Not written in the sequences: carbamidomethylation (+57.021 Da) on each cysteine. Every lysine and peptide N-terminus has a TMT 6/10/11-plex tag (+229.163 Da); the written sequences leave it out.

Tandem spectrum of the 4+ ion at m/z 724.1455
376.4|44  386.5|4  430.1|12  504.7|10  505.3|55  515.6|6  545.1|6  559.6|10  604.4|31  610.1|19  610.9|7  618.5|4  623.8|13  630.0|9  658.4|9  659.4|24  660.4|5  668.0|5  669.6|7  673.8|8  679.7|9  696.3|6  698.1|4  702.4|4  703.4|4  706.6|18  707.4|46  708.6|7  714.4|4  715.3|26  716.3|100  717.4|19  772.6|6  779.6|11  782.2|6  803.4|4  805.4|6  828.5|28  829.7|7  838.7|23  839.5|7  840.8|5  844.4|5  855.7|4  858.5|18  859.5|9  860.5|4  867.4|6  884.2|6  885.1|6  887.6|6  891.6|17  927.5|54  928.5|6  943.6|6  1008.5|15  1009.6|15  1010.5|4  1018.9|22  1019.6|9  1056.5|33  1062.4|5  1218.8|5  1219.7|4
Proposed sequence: NVSQLSPDGPLPQLPLPYINSSATR (good)
PTMs: only the fixed ones
Molecular formula: C126[13C]4H210N33[15N]O40
Error: -0.7 ppm
Backbone bonds with an ion: 6 of 24
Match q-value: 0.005
Protein: Trafficking protein particle complex subunit 8 (TRAPPC8, Q9Y2L5)
Organism: Homo sapiens
Residues whose order the peaks leave open: N1-Q4, L5-S6, P7-G9, P10-Q13, P15-L16, P17-R25
Ions assigned: 1008.5 y9, 1218.8 y11, 610.1 y11++, 884.2 y16++, 1018.9 y19++, 658.4 b4, 858.5 b6, 782.2 b13++, 838.7 b14++, 943.6 b16++, 859.5 b6 isotope, 1219.7 y11 isotope

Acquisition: Source organism: Homo sapiens. The sample: fraction: 18. Digestion: trypsin. The spectra come from Orbitrap Fusion Lumos, and fragmentation was by CID. Fragments were measured at unit resolution, so match them within 0.5 m/z.